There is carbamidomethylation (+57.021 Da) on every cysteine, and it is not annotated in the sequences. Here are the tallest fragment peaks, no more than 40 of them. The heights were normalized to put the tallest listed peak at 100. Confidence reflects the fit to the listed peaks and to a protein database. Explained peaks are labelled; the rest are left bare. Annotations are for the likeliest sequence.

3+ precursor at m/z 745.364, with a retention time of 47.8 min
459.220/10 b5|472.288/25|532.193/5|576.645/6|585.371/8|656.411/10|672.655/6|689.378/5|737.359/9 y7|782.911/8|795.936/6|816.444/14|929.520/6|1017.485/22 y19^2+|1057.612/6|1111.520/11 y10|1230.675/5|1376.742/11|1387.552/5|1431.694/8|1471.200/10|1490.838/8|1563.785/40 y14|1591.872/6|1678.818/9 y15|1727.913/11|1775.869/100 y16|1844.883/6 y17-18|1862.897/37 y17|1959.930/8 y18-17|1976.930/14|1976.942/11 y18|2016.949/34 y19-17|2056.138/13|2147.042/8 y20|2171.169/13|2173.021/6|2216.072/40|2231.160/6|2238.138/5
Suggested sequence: SLGNSPDPLELMDKYGADGVR (prob. 0.90)
PTMs: none | Calculated mass: 2233.0685 Da | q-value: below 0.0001 | Protein: Valine--tRNA ligase (valS, A0A3M7L923) | Observed mass: 2233.070 Da | Residues the ladder does not order: P8-L11, M12-K14, Y15-R21

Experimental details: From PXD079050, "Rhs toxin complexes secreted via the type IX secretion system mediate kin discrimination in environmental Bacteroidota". Sample: Chryseobacterium nematophagum. Digestion enzyme: trypsin. Acquired on timsTOF HT.